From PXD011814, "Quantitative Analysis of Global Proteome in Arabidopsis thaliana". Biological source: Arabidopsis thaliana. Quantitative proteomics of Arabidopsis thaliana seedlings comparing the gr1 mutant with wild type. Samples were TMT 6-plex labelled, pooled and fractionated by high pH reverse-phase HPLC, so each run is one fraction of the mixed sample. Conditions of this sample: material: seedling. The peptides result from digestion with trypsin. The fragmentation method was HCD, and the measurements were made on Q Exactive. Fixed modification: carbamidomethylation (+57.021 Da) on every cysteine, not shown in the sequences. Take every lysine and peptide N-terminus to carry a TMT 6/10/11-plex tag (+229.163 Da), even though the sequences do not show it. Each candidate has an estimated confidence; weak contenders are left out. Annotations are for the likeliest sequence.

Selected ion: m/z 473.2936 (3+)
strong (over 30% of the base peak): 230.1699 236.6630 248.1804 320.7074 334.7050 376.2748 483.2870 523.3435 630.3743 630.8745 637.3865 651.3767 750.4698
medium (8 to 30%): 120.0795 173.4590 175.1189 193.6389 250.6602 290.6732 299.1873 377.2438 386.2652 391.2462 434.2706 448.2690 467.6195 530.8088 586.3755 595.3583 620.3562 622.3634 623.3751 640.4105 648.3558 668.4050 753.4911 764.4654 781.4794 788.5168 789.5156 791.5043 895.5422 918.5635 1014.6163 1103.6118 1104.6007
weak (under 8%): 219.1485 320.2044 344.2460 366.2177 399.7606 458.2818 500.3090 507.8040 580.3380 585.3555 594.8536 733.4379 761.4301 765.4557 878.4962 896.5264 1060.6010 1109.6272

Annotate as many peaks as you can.
120.0795,immonium F
193.6389,b1^2
230.1699,cleaved tag
250.6602,b2^2
290.6732,b3-NH3^2
299.1873,b3^2
334.7050,b4^2
376.2748,y1
391.2462,b5^2
448.2690,b6^2
467.6195,precursor-NH3^3
483.2870,b2-NH3
500.3090,b2
523.3435,y2
580.3380,b3-NH3
620.3562,y3-NH3
637.3865,y3
640.4105,a4
651.3767,b4-NH3
668.4050,b4
733.4379,y4-NH3
750.4698,y4
753.4911,a5
764.4654,b5-NH3
781.4794,b5
878.4962,b6-NH3
918.5635,y6

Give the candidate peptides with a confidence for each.
RNPAINFK, probability 99%

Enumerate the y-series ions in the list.
y1, y2, y3, y4 and y6.

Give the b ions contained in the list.
b1, b2, b3, b4, b5 and b6.